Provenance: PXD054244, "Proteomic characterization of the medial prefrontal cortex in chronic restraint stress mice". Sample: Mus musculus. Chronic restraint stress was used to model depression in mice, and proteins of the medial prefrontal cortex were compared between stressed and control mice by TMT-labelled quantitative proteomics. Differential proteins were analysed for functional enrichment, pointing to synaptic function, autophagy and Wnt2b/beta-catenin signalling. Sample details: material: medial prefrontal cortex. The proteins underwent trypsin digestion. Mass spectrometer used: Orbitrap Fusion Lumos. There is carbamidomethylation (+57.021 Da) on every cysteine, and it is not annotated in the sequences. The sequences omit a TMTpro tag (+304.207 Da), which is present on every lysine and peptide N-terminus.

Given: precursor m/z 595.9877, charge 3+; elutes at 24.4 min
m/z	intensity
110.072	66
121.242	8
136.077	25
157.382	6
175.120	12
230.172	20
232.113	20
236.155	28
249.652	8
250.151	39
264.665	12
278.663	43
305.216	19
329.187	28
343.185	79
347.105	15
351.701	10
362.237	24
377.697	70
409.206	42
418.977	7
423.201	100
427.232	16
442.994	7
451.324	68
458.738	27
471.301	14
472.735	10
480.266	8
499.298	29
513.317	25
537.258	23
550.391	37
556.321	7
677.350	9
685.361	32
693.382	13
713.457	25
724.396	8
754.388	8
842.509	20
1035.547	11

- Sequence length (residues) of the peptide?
  It contains 10 residues.

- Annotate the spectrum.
  y1 +K	451.32
y2 +V	550.39
y3 +Y	713.46
y4 +E	842.51
b1 +G	362.24
b2 +H	499.30
b2++	250.15
b3 +G	556.32
b3++	278.66
b4 +E	685.36
b4++	343.19
b5++ +C	423.20
b6++ +V	472.74
b7++ +E	537.26
a2	471.30
internal GEC	347.11
immonium H	110.07
immonium Y	136.08
tag ion	305.22

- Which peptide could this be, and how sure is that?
  #1 GHGECVEYVK, high

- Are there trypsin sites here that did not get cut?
  There are none.